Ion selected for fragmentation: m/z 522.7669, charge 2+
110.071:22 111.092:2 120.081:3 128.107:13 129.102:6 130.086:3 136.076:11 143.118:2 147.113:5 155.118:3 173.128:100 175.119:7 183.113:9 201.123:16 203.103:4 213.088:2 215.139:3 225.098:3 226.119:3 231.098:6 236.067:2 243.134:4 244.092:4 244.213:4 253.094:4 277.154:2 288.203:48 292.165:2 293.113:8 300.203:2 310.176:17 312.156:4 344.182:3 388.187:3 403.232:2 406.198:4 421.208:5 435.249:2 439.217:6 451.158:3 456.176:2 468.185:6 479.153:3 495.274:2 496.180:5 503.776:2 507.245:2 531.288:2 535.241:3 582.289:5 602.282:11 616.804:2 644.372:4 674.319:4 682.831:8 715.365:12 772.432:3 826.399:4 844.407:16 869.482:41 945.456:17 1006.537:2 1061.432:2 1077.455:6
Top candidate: VTELYEYK
Conf.: 99%
Mods: none
Elemental formula: C49H73N9O16
Theoretical neutral mass: 1043.5175 Da
Source protein: Nucleolar protein 56 (EHI_122740, C4M5N2)
Species: Entamoeba histolytica
Peaks accounted for:
129.102,y1-H2O
130.086,y1-NH3
136.076,imm Y
147.113,y1
173.128,a2
183.113,b2-H2O
201.123,b2
203.103,internal TE-CO
213.088,internal TE-H2O
215.139,internal EL-CO
231.098,internal TE
243.134,internal EL
277.154,internal LY
292.165,y2-H2O
293.113,internal YE
310.176,y2
312.156,b3-H2O
344.182,internal TEL
388.187,internal ELY-H2O
406.198,internal ELY
421.208,y3-H2O
439.217,y3
456.176,internal YEY
507.245,internal TELY
535.241,internal ELYE
602.282,y4
715.365,y5
826.399,y6-H2O
844.407,y6
945.456,y7
Probably mixed in: SLNEDHPQLQDIR (3+), giving y1 175.119, y2 288.203, y3 403.232, y4 531.288, y5 644.372, y6 772.432, y7 869.482, y8 1006.537

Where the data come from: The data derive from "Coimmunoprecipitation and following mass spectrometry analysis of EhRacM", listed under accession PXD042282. Organism of origin: Entamoeba histolytica HM-1:IMSS. Sample conditions: strain: HM-1:IMSS; material: trophozoites; genotype: HA-EhRacM overexpression; treatment: DSP crosslinking; medium: BIS medium; extract: anti-HA co-immunoprecipitation eluate. Digestion enzyme: trypsin. Note that the instrument was Orbitrap Fusion Lumos.